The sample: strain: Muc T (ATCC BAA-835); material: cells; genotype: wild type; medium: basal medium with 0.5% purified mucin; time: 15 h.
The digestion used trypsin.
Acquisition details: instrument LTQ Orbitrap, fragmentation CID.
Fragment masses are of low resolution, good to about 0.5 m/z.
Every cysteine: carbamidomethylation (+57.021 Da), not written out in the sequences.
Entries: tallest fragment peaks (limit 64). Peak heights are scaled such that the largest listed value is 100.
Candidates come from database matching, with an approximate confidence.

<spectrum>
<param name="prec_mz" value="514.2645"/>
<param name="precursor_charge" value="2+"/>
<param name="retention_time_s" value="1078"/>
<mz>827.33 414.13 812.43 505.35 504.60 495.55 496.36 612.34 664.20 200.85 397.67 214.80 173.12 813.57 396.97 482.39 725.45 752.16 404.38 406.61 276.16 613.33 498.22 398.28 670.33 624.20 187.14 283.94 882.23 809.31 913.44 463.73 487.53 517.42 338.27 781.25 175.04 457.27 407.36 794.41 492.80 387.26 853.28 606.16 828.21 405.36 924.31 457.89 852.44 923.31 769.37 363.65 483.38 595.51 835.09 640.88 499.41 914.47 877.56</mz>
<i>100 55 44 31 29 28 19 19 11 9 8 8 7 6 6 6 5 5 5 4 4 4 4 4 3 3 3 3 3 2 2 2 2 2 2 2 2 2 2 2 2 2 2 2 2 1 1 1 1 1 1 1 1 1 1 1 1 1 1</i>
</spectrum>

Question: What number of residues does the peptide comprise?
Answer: 8 amino acid residues.

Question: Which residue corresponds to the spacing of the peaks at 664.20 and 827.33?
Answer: Observed difference: 163.13. Matching residue: tyrosine (Y). Residue mass: 163.06.

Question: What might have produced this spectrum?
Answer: TVYM(+15.99)LQTR
Estimated probability: 99%

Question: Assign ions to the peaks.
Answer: 173.12 (a2) | 200.85 (b2) | 276.16 (y2) | 414.13 (y6^2) | 463.73 (y7^2) | 505.35 (precursor-H2O^2) | 624.20 (b5) | 664.20 (y5) | 752.16 (b6) | 809.31 (y6-H2O) | 827.33 (y6) | 828.21 (y6 M+1)

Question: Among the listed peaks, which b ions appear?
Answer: b2, b5 and b6.

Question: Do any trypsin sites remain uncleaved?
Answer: No missed cleavages.